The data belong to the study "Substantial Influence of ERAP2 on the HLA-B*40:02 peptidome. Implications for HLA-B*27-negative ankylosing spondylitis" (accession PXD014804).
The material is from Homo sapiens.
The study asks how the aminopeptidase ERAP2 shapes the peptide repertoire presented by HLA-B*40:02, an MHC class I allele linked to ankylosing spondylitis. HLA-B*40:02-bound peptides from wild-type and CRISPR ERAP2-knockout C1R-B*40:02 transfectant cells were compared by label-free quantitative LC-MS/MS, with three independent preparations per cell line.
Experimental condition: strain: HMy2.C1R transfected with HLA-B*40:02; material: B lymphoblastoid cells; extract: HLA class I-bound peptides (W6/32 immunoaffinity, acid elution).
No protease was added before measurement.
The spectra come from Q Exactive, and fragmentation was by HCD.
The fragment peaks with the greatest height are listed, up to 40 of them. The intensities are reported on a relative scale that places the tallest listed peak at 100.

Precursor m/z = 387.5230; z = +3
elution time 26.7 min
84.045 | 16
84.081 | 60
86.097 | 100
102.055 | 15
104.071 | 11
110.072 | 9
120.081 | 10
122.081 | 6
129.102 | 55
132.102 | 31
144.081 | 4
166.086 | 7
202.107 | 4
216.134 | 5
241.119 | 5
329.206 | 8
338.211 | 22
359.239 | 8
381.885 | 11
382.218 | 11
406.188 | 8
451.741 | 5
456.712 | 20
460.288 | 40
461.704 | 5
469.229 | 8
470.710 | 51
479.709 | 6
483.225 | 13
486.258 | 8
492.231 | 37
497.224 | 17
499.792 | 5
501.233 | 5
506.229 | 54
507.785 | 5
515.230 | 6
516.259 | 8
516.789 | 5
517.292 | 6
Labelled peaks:
y1 +L	132.102
y7(2+)	451.741
y8(2+) +E	516.259
b7(2+)	479.709
b8(2+) +A	515.230
b6-H2O(2+)	406.188
b7-H2O(2+)	470.710
b8-H2O(2+)	506.229
a1	102.055
immonium E-H2O	84.045
immonium L/I	86.097
Suggested sequence: EEREEREAL
Conf.: 70%
Not ruled out: EEEREREAL (30%)
Neutral mass: 1159.547 Da